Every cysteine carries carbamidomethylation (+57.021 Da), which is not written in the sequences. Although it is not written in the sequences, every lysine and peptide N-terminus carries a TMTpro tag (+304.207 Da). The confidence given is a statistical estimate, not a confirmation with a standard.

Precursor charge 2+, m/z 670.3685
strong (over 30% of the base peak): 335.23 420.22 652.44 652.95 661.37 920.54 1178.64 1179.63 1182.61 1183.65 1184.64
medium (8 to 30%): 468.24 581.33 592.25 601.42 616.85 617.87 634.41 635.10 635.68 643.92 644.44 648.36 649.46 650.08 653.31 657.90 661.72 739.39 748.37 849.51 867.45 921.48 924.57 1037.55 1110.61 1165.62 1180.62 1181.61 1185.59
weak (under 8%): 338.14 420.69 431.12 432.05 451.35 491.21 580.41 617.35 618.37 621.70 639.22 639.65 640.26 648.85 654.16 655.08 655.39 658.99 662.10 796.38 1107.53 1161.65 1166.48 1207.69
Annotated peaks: 920.54: y9; 420.22: b1; 661.37: precursor-18^2; 1165.62: b9; 924.57: b7; 1037.55: b8; 921.48: y9+i; 867.45: b6; 739.39: b4; 592.25: b3; 601.42: y6; 849.51: y8; 748.37: y7; 1166.48: b9+i; 796.38: b5; 491.21: b2
Likeliest peptide: DATFGAGLQR
ID confidence: confident
Other candidates: none in contention
PTMs: only the fixed ones | Formula: C52[13C]7H95N15[15N]2O18 | Matched intensity: 27% | Cleavages seen: 9 of 9 | Source protein: Beta-lactamase-related domain-containing protein (KY5_5819, A0A291QH41) | Position in protein: 318-327 | Protein's organism: Streptomyces formicae | Precursor neutral mass: 1338.722 Da

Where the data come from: Sample species: Streptomyces formicae. The sample: material: whole-cell biomass; medium: SFM agar; time: 5 days growth. Enzyme: trypsin. The instrument in this experiment was Orbitrap Eclipse; ions were fragmented by CID. Fragment tolerance: 0.5 m/z.